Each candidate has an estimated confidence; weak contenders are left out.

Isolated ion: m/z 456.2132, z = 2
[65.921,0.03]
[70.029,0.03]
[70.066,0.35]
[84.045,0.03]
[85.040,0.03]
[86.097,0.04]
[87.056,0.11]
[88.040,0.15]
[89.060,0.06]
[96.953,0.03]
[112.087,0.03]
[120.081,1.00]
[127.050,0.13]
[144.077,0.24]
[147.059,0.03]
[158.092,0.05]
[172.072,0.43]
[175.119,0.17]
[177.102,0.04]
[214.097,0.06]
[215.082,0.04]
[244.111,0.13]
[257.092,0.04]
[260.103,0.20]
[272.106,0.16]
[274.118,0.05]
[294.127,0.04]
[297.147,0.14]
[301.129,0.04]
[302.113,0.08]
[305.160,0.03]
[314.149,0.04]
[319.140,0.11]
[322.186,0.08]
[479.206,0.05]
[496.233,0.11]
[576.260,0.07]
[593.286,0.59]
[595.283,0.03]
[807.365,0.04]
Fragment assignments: [(70.066, "Imm-P"), (87.056, "a1"), (112.087, "Imm-R-NH3"), (120.081, "Imm-F"), (144.077, "a2"), (158.092, "y1-NH3"), (172.072, "b2"), (175.119, "y1"), (244.111, "internal PC[Propionamide]-CO"), (272.106, "internal PC[Propionamide]"), (297.147, "y4++"), (301.129, "b3-H2O"), (302.113, "b3-NH3"), (305.160, "y2-NH3"), (319.140, "b3"), (322.186, "y2"), (479.206, "y3-NH3"), (496.233, "y3"), (576.260, "y4-NH3"), (593.286, "y4")]
Candidates, best first: {"NGFPC[Propionamide]FR": 0.90}
Modifications: propionamide on C5
Molecular formula: C41H58N12O10S
Theoretical neutral mass: 910.4120 Da
Mass error: -0.1 ppm
Matched intensity: 78%
Backbone bonds with an ion: 5 of 6
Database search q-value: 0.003
Precursor neutral mass: 910.412 Da

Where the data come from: Protease for the digest: trypsin. Note that fragmentation was by HCD.